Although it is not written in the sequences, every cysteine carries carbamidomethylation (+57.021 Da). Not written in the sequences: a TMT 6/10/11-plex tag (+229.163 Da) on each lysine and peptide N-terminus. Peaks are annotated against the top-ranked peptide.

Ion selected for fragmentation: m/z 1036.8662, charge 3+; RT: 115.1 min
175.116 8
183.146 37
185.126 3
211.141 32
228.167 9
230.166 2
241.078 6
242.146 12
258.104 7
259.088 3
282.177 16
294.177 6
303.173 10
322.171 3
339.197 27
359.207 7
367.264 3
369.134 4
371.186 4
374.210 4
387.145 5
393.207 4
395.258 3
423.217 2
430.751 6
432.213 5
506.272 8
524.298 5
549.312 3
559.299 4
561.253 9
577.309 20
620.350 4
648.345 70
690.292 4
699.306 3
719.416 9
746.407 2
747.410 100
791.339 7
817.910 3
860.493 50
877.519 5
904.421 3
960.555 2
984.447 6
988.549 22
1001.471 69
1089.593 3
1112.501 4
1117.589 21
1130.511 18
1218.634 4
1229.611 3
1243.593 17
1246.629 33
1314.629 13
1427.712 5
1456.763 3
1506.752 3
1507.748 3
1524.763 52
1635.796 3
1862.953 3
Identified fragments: y1 (175.12), internal-PL-28 (183.15), internal-LA (185.13), internal-PL (211.14), intact tag (230.17), internal-EE-18 (241.08), internal-LQ (242.15), internal-QE (258.10), internal-EE (259.09), internal-PLA (282.18), y2 (303.17), internal-PLQ (339.20), b1 (359.21), internal-QEE-18 (369.13), internal-LQE (371.19), internal-QEE (387.15), internal-PLAL (395.26), y3 (432.21), b2 (506.27), internal-PLALE (524.30), a3 (549.31), b3-18 (559.30), y4 (561.25), b3 (577.31), a4 (620.35), b4 (648.35), y5 (690.29), internal-PLTEEE (699.31), a5 (719.42), b5 (747.41), y6 (791.34), y14-18^2+ (817.91), b6 (860.49), y7 (904.42), a7 (960.56), y8-17 (984.45), b7 (988.55), y8 (1001.47), a8 (1089.59), y9-18 (1112.50), b8 (1117.59), y9 (1130.51), a9 (1218.63), b9-17 (1229.61), y10 (1243.59), b9 (1246.63), y11 (1314.63), y12 (1427.71), b11 (1456.76), y13-18 (1506.75), y13-17 (1507.75), y13 (1524.76), y14-17 (1635.80), y16 (1862.95)
Sequence: EFAAVLQEEPLQPLALEPLTEEEQR
Estimated probability: 0.99
PTMs: only the fixed ones
Theoretical neutral mass: 3107.6230 Da
Error: -14.8 ppm
Source protein: GRB10-interacting GYF protein 1 (Gigyf1, Q99MR1)
Residues the ladder does not order: P10-L11

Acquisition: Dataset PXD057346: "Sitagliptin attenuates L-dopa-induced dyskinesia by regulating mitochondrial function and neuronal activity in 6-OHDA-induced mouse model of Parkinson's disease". The material is from Mus musculus. Proteins were proteolysed with trypsin. Instrument = Orbitrap Exploris 240; fragmentation = HCD.